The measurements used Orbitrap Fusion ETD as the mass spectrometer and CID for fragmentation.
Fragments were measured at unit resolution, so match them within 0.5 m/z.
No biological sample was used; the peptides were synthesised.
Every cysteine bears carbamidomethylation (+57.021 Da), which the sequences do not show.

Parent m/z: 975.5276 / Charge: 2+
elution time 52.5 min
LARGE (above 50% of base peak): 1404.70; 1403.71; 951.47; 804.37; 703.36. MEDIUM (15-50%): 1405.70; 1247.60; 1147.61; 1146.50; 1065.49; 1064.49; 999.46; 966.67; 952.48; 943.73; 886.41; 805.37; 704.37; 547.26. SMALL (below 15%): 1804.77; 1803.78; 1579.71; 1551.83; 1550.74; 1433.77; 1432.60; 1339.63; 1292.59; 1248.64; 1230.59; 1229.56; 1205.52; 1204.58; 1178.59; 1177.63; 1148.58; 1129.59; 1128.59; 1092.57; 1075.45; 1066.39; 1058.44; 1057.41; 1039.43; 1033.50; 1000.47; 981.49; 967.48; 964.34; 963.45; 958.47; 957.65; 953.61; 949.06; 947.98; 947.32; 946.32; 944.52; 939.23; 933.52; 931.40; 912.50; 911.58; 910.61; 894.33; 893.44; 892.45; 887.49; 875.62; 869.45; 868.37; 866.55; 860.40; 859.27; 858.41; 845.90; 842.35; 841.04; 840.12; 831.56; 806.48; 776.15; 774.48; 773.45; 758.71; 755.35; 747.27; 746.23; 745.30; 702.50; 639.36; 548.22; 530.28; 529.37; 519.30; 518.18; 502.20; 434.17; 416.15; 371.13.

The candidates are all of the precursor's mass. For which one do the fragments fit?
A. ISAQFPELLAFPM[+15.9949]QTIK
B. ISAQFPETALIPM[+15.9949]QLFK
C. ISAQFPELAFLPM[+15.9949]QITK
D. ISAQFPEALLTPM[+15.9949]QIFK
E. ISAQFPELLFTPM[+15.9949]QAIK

Which one? E, ISAQFPELLFTPM[+15.9949]QAIK. Per candidate, the matched b and y ions number 14 for A, 12 for B, 13 for C, 11 for D and 18 for E.

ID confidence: 0.99
Fragment matches: y12 1403.71 | y7 804.37 | y8 951.47 | y6 703.36 | y8 isotope 952.48 | y9 1064.49 | y7 isotope 805.37 | parent-18^2+ 966.67 | b10 1146.50 | b9 999.46 | y9 isotope 1065.49 | b8 886.41 | b11 1247.60 | y6 isotope 704.37 | b5 547.26 | b10 isotope 1147.61 | b11-18 1229.56 | y13^2+ 776.15 | b9 isotope 1000.47 | b8-18 868.37 | b11 isotope 1248.64 | y13 1550.74 | b8 isotope 887.49 | b7 773.45 | y15^2+ 875.62 | y10 1177.63 | a7 745.30 | y10 isotope 1178.59 | b7-18 755.35 | b10-18 1128.59 | y12^2+ 702.50 | b5 isotope 548.22 | y8-18 933.52 | b16 1803.78 | b9-18 981.49 | b7 isotope 774.48 | a8 858.41